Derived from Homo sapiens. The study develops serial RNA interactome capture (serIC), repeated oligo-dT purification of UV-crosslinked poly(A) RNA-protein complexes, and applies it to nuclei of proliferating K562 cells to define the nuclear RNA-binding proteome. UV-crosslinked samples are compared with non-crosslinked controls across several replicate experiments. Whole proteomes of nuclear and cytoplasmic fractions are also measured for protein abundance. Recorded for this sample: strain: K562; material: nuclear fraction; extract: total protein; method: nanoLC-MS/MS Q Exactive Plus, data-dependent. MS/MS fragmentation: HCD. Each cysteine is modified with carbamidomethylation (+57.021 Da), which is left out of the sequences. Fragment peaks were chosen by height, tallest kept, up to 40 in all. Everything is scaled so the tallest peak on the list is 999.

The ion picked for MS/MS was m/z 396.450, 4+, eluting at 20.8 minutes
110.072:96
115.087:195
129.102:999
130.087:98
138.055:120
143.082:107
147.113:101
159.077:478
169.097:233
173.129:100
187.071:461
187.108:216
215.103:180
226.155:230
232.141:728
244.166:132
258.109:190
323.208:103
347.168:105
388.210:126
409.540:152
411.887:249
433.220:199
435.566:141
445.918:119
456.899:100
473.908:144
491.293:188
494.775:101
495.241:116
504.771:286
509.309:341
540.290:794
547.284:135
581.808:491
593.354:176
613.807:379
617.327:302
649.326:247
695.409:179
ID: VDAAM[+15.9949]AARPHSIDGR
How sure: 0.99
Modifications: oxidation on M5; Calculated mass: 1581.7682 Da; Explained intensity: 48%; Precursor neutral mass: 1581.771 Da; Residues whose order the peaks leave open: A7-H10, S11-I12, G14-R15
Assigned peaks: y10++ = 540.29 | y2 = 232.14 | y11-CH4SO++ = 581.81 | y11++ = 613.81 | y12-CH4SO++ = 617.33 | y9++ = 504.77 | y12++ = 649.33 | a2 = 187.11 | y12+++ = 433.22 | internal DAA = 258.11 | b2 = 215.10 | y11+++ = 409.54 | y5 = 547.28 | y14+++ = 495.24 | y3 = 347.17 | y13+++ = 456.90 | immonium H = 110.07